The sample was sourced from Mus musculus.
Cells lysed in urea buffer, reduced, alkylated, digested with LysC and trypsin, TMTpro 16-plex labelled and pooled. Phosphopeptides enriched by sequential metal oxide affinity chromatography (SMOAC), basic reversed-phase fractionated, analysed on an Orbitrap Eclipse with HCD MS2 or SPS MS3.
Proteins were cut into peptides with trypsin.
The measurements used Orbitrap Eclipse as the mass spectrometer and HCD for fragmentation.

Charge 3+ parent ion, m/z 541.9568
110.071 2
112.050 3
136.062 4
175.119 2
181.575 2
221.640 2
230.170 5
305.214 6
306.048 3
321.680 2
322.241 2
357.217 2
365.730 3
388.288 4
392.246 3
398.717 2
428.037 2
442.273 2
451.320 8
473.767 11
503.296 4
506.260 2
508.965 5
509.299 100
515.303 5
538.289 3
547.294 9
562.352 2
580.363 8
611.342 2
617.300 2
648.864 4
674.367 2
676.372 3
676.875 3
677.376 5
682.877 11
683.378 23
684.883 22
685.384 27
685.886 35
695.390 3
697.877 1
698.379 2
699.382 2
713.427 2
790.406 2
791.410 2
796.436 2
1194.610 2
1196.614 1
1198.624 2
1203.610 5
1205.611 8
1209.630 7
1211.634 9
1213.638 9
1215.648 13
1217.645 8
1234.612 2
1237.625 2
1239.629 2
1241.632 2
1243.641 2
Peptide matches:
#1 [TMTpro]-SLS[Phospho]RTDEK[TMTpro] (confidence 0.90)
#2 [TMTpro]-S[Phospho]LSRTDEK[TMTpro] (confidence 0.05)
These differ only in where the modification sits.
Chemical formula: C53[13C]14H117N14[15N]4O25P
Precursor error: -2.5 ppm
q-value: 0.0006
Neutral mass: 1622.849 Da
Order taken from the database: L2-R4
What each peak is for the leading candidate: 451.320: y1, 580.363: y2, 695.390: y3, 796.436: y4, 392.246: b1, 562.352: y2-H2O, 677.376: y3-H2O, 365.730: b4-H3PO4²⁺, 473.767: b6-H3PO4²⁺, 538.289: b7-H3PO4²⁺, 509.299: precursor-H3PO4³⁺, 305.214: whole tag